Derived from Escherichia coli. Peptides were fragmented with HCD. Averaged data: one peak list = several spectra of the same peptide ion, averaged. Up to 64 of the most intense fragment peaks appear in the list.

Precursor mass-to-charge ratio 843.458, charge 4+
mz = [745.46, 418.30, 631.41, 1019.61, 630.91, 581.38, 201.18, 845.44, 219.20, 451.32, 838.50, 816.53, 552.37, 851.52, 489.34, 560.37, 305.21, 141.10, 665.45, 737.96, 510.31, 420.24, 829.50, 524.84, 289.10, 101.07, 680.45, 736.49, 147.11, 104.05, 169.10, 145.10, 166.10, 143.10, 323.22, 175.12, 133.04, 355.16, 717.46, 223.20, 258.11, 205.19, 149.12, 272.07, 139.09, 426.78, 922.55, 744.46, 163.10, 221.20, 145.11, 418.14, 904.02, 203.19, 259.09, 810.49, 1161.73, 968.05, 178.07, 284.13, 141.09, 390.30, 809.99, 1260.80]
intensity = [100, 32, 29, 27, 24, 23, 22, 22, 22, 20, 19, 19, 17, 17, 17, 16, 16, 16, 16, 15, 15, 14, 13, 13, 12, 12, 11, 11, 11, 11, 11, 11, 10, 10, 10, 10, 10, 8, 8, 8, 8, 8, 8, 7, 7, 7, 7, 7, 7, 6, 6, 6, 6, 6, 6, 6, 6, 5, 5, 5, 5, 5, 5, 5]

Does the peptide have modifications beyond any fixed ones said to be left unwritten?
Yes, the following: an iTRAQ 8-plex tag on the N-terminus, an iTRAQ 8-plex tag on K2, carbamidomethylation on C14, deamidation on N19 and an iTRAQ 8-plex tag on K23.

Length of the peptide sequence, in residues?
It contains 23 residues.

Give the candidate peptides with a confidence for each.
(itraq8)-DK(itraq8)PVIVVDGSGMQC(cam)QEPAN(deam)ALTK(itraq8)
Assignment confidence: firm, 99%

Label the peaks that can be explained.
y1 (451.32), y2 (552.37), y3 (665.45), y4 (736.49), y5 (851.52), y6 (922.55), y7 (1019.61), y7^2+ (510.31), b1 (420.24), b2^2+ (426.78), b4^2+ (524.84), b5^2+ (581.38), b6^2+ (630.91), b7^2+ (680.45), b8^2+ (737.96), b10^2+ (809.99), b11^2+ (838.50), b12^2+ (904.02), b13^2+ (968.05), b11-H2O^2+ (829.50), AN(deam)A internal (258.11), PAN(deam) internal (284.13), QEP internal (355.16), C(cam)QE internal (418.14), imm(Q) (101.07), imm(M) (104.05), imm(C(cam)) (133.04), cleaved tag (305.21), b6^2+ isotope (631.41), b10^2+ isotope (810.49)

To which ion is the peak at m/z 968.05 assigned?
That's b13^2+ at m/z 968.05, in other words the first 13 residues (DKPVIVVDGSGMQ), charge 2+.

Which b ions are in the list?
b1, b2, b4, b5, b6, b7, b8, b10, b11, b12 and b13.